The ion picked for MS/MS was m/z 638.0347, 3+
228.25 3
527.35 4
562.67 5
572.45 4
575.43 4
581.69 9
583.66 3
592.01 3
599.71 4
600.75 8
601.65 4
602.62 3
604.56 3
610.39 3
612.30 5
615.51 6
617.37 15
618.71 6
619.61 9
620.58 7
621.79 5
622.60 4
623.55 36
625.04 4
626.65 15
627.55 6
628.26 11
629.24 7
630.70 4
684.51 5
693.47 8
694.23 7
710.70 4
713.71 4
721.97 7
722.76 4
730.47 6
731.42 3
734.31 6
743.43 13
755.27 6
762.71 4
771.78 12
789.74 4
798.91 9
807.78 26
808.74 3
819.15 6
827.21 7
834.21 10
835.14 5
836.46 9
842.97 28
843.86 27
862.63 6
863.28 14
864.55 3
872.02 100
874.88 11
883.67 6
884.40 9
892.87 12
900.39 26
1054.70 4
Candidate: [+57.0215]-IGAEVYHNLKNVIKEK
Confidence in the match: low
Precursor neutral mass: 1911.082 Da
Ion assignments:
- 228.25: b2
- 527.35: b5
- 581.69: y15^3
- 592.01: b10^2
- 693.47: y11^2
- 730.47: y6
- 731.42: y6 iso1
- 743.43: y12^2
- 798.91: y13-NH3^2 or y13-H2O^2
- 807.78: y13^2
- 819.15: b14^2
- 834.21: y14-H2O^2
- 842.97: y14^2
- 874.88: b15-H2O^2 or b15-NH3^2
- 883.67: b15^2
- 1054.70: b9

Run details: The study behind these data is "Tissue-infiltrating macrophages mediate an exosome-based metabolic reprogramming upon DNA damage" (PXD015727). The sample was obtained from Mus musculus. The sample: run type: fraction series; material: bone marrow-derived macrophage conditioned medium; medium: serum-free medium; time: 24 hours culture; extract: SDS-PAGE gel slices, in-gel trypsin digest. Cleavage enzyme: trypsin. Mass spectrometer used: LTQ Orbitrap. Expect fragment mass errors of up to 0.5 m/z.